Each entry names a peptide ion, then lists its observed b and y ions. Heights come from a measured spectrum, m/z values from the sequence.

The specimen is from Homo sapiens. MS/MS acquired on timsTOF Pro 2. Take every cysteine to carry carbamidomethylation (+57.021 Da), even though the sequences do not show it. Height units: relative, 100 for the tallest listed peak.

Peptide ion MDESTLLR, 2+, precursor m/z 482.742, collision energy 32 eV
247.075 100 b2
401.287 84 y3
502.335 59 y4
589.367 98 y5
718.409 82 y6
833.436 59 y7

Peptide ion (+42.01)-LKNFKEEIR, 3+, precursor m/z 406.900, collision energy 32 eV
209.126 96 y3^2
288.203 71 y2
411.229 70 y6^2
417.246 77 y3
545.308 100 b4
546.288 82 y4
674.383 39 y5

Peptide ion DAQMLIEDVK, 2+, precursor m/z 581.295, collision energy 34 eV
246.181 94 y2
315.130 69 b3
361.208 100 y3
446.170 41 b4
490.251 38 y4
603.335 72 y5
716.419 52 y6
847.459 29 y7
975.518 36 y8

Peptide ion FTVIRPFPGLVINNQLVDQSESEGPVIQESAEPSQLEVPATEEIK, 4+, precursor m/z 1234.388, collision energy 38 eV
389.239 30 y3
394.213 45 y7^2
443.748 62 y8^2
518.282 50 y4
564.811 61 y10^2
614.366 50 b11^2
617.377 67 b5
619.330 48 y5
670.908 36 b12^2
690.367 6 y6
720.883 66 y13^2
785.404 100 y14^2
787.420 85 y7
848.980 37 b15^2
886.488 33 y8
905.522 37 b16^2
955.057 39 b17^2
992.989 28 y18^2
1015.531 39 y9
1015.572 17 b9
1128.656 6 b10
1147.592 53 y21^2
1176.102 26 y22^2
1184.637 33 b21^2
1228.153 42 b22^2
1256.673 22 y11
1292.674 18 b23^2
1440.758 21 y13
1475.787 13 b27^2
1513.720 48 y28^2
1569.801 36 y14
1640.838 19 y15
1683.825 31 y31^2